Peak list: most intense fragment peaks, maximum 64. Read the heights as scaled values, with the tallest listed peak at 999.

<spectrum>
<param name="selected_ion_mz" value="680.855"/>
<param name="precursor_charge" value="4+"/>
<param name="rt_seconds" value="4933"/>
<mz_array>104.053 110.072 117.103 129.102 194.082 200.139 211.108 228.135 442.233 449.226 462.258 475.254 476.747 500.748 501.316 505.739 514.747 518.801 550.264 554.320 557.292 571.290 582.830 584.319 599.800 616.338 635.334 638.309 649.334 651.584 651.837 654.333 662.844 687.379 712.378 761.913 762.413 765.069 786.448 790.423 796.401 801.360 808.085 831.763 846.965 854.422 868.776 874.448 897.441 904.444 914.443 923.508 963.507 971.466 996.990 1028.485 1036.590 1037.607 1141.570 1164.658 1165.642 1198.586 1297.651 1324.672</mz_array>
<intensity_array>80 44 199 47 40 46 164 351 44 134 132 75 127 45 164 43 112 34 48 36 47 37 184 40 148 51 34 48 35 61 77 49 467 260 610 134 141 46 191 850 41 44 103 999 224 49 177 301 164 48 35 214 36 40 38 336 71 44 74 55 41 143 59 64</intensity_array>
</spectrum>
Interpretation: VQAERPDTMLGVVC(+57.02)GALHVADVNLR (secure, 99%)
Modified residues: carbamidomethylation on C14; Intensity explained: 85%; Backbone bonds with an ion: 20 of 24; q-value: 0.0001; Protein match: Acetyl-CoA carboxylase 1 (Acaca, P11497); Position in protein: 620-644; Precursor neutral mass: 2719.391 Da
Ion assignments: 104.053 (Imm-M), 110.072 (Imm-H), 200.139 (a2), 211.108 (b2-NH3), 228.135 (b2), 442.233 (y12 3+), 449.226 (b8 2+), 462.258 (y8 2+), 475.254 (y13 3+), 501.316 (y4), 505.739 (b9-H2O 2+), 514.747 (b9 2+), 518.801 (y9 2+), 554.320 (y10 2+), 571.290 (b10 2+), 582.830 (y11 2+), 584.319 (b5), 599.800 (b11 2+), 616.338 (y5), 649.334 (b12 2+), 654.333 (y12-NH3 2+), 662.844 (y12 2+), 687.379 (y6), 712.378 (y13 2+), 761.913 (y14 2+), 762.413 (y14 2+ M+1), 765.069 (y21 3+), 786.448 (y7), 790.423 (y15 2+), 796.401 (b7), 808.085 (y22 3+), 831.763 (y23 3+), 846.965 (y16 2+), 874.448 (y24 3+), 897.441 (b8), 923.508 (y8), 1028.485 (b9), 1036.590 (y9), 1141.570 (b10), 1164.658 (y11), 1198.586 (b11), 1297.651 (b12), 1324.672 (y12)

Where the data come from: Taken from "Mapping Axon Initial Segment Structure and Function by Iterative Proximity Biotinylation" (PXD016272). The origin of the sample is Rattus norvegicus. Recorded for this sample: strain: Sprague-Dawley; material: primary hippocampal neurons; extract: streptavidin pull-down of biotinylated proteins. The digest was prepared with trypsin. Fragmentation used: HCD.